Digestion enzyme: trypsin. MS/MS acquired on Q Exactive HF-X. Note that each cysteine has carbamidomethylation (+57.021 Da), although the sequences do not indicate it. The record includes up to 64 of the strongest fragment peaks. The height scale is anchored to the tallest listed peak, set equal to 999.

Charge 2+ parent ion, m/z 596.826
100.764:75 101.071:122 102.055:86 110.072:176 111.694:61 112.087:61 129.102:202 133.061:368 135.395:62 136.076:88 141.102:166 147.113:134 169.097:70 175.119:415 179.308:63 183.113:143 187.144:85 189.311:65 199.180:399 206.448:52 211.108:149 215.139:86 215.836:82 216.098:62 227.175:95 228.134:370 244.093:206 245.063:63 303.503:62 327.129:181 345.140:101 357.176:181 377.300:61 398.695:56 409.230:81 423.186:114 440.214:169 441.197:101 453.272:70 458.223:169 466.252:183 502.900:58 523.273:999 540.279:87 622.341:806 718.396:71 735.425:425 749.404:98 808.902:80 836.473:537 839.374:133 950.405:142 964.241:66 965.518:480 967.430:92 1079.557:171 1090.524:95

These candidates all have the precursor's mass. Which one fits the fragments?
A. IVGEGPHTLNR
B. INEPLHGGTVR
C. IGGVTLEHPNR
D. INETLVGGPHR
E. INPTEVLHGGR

Answer: D

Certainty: 99%
Peaks accounted for:
  102.055 immonium E
  110.072 immonium H
  112.087 immonium R-17
  175.119 y1
  187.144 int. TL-28
  211.108 b2-17
  215.139 int. TL
  216.098 int. NE-28
  228.134 b2
  244.093 int. NE
  327.129 int. NET-18
  345.140 int. NET
  357.176 b3
  409.230 y3
  440.214 b4-18
  441.197 b4-17
  458.223 b4
  466.252 y4
  523.273 y5
  540.279 y10^2
  622.341 y6
  718.396 y7-17
  735.425 y7
  836.473 y8
  965.518 y9
  1079.557 y10